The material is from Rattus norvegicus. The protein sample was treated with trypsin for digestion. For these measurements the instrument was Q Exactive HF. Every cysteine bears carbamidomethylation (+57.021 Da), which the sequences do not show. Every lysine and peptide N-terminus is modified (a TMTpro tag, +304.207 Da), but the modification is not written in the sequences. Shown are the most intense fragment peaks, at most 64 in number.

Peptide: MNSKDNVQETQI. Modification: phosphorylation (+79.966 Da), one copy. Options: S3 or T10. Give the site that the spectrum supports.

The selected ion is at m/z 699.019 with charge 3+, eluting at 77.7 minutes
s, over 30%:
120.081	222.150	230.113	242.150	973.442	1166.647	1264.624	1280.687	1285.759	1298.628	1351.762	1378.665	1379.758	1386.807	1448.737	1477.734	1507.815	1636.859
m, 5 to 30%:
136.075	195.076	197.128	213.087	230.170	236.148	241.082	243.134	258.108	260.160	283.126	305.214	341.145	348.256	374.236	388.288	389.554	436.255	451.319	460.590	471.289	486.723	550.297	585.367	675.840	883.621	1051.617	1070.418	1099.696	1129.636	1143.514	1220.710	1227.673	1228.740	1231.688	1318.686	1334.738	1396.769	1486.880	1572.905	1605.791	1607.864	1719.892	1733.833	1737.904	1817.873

The evidence from b5+ at 1264.624, b6+ at 1378.665 and b7+ at 1477.734 fits S3 and not T10. The peptide is MNS[Phospho]KDNVQETQI, with the modification on S3.

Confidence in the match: 99%
Marked peaks: y2-H2O+ (242.150) | y2-NH3+ (243.134) | y2+ (260.160) | whole tag (305.214) | b1+ (436.255) | b2+ (550.297) | b4-H3PO4+ (1051.617) | b5-H3PO4+ (1166.647) | b5+ (1264.624) | b6-H3PO4+ (1280.687) | b6+ (1378.665) | b7-H3PO4+ (1379.758) | b7+ (1477.734) | b8-H3PO4+ (1507.815) | b8+ (1605.791) | b9-H3PO4+ (1636.859) | b10-H3PO4+ (1737.904) | b10-H2O+ (1817.873)